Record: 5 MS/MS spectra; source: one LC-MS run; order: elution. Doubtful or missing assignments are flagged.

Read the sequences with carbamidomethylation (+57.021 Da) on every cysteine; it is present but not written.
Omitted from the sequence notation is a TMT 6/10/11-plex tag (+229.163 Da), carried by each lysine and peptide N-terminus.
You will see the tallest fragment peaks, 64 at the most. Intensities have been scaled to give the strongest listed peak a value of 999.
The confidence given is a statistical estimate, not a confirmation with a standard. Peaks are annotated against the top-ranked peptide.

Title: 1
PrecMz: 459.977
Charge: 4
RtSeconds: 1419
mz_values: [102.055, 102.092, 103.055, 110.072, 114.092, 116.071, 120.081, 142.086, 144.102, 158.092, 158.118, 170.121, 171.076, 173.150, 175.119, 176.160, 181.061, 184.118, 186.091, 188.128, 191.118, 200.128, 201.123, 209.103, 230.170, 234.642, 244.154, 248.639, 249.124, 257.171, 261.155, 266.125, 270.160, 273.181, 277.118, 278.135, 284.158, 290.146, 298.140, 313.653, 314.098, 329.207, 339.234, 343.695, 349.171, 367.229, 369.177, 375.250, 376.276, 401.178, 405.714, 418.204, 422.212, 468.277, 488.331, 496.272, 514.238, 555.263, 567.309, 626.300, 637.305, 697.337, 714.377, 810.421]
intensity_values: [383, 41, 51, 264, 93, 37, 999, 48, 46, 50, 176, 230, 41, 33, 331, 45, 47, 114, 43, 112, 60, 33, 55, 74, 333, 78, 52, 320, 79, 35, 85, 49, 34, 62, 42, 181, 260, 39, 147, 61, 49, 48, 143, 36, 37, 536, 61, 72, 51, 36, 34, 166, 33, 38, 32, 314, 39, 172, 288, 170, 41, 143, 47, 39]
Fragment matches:
- y1, 175.119
- y2, 290.146
- y3, 418.204
- y4, 555.263
- y4²⁺, 278.135
- y5, 626.300
- y5²⁺, 313.653
- y6, 697.337
- y6²⁺, 349.171
- y7, 810.421
- y7²⁺, 405.714
- b1, 367.229
- b1²⁺, 184.118
- b2, 496.272
- b2²⁺, 248.639
- b3, 567.309
- b3²⁺, 284.158
- b4, 714.377
- b5²⁺, 422.212
- b7²⁺, 514.238
- y1-NH3, 158.092
- y3-NH3, 401.178
- a1, 339.234
- a2, 468.277
- internal AH, 209.103
- internal FE-CO, 249.124
- internal HQ, 266.125
- internal FE, 277.118
- internal SD[-18.0106]L, 298.140
- internal ESD[-18.0106], 314.098
- internal SD[-18.0106]LA, 369.177
- imm E, 102.055
- imm H, 110.072
- imm F, 120.081
- cleaved tag, 230.170
Suggested sequence: HEAFESD[-18.0106]LAAHQDR - low; or HEAFES[-18.0106]DLAAHQDR - very low

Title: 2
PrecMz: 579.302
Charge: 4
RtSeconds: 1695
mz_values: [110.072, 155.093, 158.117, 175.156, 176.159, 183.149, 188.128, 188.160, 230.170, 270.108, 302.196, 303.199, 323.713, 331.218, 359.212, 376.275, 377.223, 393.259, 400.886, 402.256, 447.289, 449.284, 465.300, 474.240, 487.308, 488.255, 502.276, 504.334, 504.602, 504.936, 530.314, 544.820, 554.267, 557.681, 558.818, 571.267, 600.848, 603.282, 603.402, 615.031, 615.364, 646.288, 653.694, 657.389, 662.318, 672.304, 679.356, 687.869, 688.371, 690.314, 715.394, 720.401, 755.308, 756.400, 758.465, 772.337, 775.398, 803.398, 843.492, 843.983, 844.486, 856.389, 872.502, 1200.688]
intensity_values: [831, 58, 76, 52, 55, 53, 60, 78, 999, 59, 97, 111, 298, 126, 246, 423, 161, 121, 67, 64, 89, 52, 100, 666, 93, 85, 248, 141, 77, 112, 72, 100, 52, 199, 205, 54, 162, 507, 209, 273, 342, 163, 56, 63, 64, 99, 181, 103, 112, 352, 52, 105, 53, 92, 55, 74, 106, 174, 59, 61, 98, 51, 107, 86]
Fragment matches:
- y1, 376.275
- y2, 504.334
- y3, 603.402
- y6, 872.502
- y9²⁺, 687.869
- y10²⁺, 756.400
- y10³⁺, 504.602
- b1, 359.212
- b2, 488.255
- b3, 603.282
- b4, 690.314
- b5, 803.398
- b12²⁺, 856.389
- b12³⁺, 571.267
- y2-NH3, 487.308
- y9-NH3²⁺, 679.356
- b4-H2O, 672.304
- a1, 331.218
- a4, 662.318
- a5, 775.398
- internal PGD, 270.108
- imm H, 110.072
- cleaved tag, 230.170
- y10³⁺ isotope, 504.936
- y9²⁺ isotope, 688.371
Suggested sequence: EEDSLHW[+31.9898]QRPGDVQK - fairly high
Chemical formula: C94[13C]8H158N26[15N]2O33 | Calculated monoisotopic mass: 2313.1755 Da | Explained intensity: 53% | Bonds covered: 10 of 14 | Source protein: Pregnancy zone protein (Pzp, Q61838)

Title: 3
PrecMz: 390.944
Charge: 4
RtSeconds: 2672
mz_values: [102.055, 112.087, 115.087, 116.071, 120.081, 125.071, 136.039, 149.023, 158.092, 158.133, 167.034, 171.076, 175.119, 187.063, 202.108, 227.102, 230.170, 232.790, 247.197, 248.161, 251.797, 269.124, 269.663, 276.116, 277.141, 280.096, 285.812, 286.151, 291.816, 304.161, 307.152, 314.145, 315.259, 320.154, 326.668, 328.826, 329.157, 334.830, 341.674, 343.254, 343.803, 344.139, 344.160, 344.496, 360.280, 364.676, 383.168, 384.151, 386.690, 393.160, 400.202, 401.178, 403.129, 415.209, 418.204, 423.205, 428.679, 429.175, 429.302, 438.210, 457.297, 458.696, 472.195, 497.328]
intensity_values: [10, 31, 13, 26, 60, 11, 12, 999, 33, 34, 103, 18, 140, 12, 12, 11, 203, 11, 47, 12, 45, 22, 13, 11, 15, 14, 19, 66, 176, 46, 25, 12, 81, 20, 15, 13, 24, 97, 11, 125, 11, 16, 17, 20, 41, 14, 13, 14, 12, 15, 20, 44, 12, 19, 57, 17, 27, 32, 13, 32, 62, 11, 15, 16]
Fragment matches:
- y1, 175.119
- y2, 304.161
- y3, 418.204
- y7²⁺, 458.696
- b1, 343.254
- b2, 457.297
- y1-NH3, 158.092
- y2-H2O, 286.151
- y3-NH3, 401.178
- a1, 315.259
- a2, 429.302
- precursor-NH3⁴⁺, 386.690
- imm E, 102.055
- imm R-NH3, 112.087
- imm F, 120.081
- cleaved tag, 230.170
Suggested sequence: INTSAFELNER + a calcium ion in place of two protons (+37.947 Da) (site open) - fairly high
Source protein: Titin (Ttn, A2ASS6)

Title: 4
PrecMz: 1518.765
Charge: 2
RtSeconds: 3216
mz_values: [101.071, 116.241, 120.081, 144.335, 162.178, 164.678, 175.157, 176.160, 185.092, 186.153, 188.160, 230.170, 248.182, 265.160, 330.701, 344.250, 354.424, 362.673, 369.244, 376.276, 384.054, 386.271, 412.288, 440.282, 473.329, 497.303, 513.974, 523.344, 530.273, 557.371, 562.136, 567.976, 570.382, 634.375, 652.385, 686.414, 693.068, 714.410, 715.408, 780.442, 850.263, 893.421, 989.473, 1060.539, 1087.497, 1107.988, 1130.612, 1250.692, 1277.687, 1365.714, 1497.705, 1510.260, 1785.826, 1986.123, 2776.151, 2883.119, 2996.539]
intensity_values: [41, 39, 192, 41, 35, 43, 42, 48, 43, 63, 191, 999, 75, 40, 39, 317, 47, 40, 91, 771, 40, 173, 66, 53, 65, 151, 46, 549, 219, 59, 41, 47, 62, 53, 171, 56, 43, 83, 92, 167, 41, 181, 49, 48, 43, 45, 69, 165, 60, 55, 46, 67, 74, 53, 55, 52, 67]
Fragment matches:
- y1, 376.276
- y2, 523.344
- y3, 652.385
- y4, 780.442
- y8, 1250.692
- y9, 1365.714
- b1, 386.271
- b5, 714.410
- b15, 1785.826
- b15²⁺, 893.421
- y3-H2O, 634.375
- b2-NH3, 440.282
- b3-NH3, 497.303
- a5, 686.414
- imm Q, 101.071
- imm F, 120.081
- cleaved tag, 230.170
- b5 isotope, 715.408
Suggested sequence: RAGAEGSSNVFSMFDQTQIQEFK isolated at M+1 - fairly high
Chemical formula: C127[13C]8H209N33[15N]2O42S | Calculated monoisotopic mass: 3034.5224 Da | Explained intensity: 61% | Bonds covered: 8 of 22 | Source protein: Myosin regulatory light chain 11 (Myl11, P97457)

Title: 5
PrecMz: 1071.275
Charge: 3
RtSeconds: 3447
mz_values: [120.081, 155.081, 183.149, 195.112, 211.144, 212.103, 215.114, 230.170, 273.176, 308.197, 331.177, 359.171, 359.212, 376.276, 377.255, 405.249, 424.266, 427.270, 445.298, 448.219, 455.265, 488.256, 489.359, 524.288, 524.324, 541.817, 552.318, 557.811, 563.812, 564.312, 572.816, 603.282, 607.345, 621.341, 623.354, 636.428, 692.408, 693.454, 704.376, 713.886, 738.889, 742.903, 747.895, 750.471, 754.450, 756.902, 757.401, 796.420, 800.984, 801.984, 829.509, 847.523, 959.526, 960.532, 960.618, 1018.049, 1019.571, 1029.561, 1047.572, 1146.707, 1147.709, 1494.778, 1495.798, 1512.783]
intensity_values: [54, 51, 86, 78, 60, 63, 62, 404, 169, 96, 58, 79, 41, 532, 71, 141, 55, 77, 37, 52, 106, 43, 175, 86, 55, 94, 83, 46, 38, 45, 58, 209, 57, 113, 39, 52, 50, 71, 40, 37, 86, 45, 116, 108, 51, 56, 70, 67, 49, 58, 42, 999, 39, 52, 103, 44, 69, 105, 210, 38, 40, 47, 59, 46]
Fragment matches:
- y1, 376.276
- y2, 489.359
- y3, 636.428
- y4, 693.454
- y5, 750.471
- y6, 847.523
- y6²⁺, 424.266
- y9, 1146.707
- y13²⁺, 800.984
- b1, 359.212
- b2, 488.256
- b3, 603.282
- b4, 960.532
- b5, 1047.572
- b5²⁺, 524.288
- b6²⁺, 572.816
- b7²⁺, 621.341
- b10, 1512.783
- b10²⁺, 756.902
- b5-H2O, 1029.561
- b6-H2O²⁺, 563.812
- b9-H2O²⁺, 704.376
- b10-H2O, 1494.778
- b10-H2O²⁺, 747.895
- b11-H2O²⁺, 796.420
- a5, 1019.571
- internal PG, 155.081
- internal PL-CO, 183.149
- internal PP, 195.112
- internal PL, 211.144
- internal PGG, 212.103
- internal PPL, 308.197
- internal PGGF, 359.171
- internal PPPL, 405.249
- internal KS, 445.298
- internal PPLF, 455.265
- internal PPPLF, 552.318
- imm F, 120.081
- cleaved tag, 230.170
- b6-H2O²⁺ isotope, 564.312
- b10²⁺ isotope, 757.401
- y9 isotope, 1147.709
Suggested sequence: EEDKSPPPSSPPPLFSVIPGGFIK isolated at M+2 - high
Chemical formula: C142[13C]12H240N29[15N]3O41 | Calculated monoisotopic mass: 3208.7992 Da | Explained intensity: 78% | Bonds covered: 16 of 23

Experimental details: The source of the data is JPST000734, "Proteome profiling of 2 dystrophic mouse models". Organism: Mus musculus. Sample details: strain: C57BL/6 background; material: tibialis anterior muscle; health: mixed: healthy and Duchenne muscular dystrophy models; multiplexed genotypes: wild type, mdx, mdx52 (3 mice each); fraction: IEF fraction 59. Proteins were digested with trypsin. Mass spectrometer: Q Exactive. Fragmentation method: HCD.